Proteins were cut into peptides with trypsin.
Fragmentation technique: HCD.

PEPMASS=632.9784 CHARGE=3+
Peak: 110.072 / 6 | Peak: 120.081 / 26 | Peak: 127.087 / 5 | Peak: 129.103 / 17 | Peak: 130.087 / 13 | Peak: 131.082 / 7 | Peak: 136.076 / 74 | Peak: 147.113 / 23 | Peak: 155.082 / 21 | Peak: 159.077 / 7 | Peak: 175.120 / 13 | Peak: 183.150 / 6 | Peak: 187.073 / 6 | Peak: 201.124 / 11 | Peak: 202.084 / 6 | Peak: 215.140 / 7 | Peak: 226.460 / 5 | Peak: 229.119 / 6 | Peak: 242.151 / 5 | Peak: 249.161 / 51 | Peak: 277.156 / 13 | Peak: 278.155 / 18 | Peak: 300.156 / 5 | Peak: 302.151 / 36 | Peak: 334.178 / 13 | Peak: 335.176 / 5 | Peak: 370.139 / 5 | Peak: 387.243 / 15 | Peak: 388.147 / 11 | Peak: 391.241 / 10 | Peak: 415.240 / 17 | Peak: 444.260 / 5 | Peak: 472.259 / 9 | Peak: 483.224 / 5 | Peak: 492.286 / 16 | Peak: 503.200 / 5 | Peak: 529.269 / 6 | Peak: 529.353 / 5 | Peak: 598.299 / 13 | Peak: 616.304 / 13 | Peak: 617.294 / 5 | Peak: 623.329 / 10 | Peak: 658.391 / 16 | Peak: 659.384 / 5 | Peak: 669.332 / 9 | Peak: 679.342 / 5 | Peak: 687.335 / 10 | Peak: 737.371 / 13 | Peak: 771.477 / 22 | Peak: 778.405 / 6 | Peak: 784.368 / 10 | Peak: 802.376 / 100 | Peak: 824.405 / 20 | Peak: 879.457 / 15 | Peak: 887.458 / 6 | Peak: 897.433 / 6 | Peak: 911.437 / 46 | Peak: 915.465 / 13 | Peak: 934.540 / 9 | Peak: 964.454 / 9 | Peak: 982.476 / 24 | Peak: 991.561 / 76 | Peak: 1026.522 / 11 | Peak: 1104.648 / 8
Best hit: PGFLGGSADLASSNMTLMK
Estimated probability: 99%
Other candidates: none close
Modified residues: none
Chemical formula: C81H133N21O27S2
Precursor error: +0.7 ppm
Bonds covered: 14 of 18
Precursor neutral mass: 1895.913 Da
Peptide ends: one end was not made by the enzyme
Annotation: y1 147.113 | y2 278.155 | y3 391.241 | y4 492.286 | y5 623.329 | y6 737.371 | y7 824.405 | y8 911.437 | y9 982.476 | b2 155.082 | b3 302.151 | b4 415.240 | b5 472.259 | b9 802.376 | b10 915.465 | y1-H2O 129.103 | y1-NH3 130.087 | y9-H2O 964.454 | y9-NH3^2+ 483.224 | b7-H2O 598.299 | b8-H2O 669.332 | b9-H2O 784.368 | a2 127.087 | a4 387.243 | a5 444.260 | internal SA-CO 131.082 | internal SA 159.077 | internal AD 187.073 | internal DL-CO 201.124 | internal SN 202.084 | internal TL 215.140 | internal DL 229.119 | internal ADL 300.156 | imm F 120.081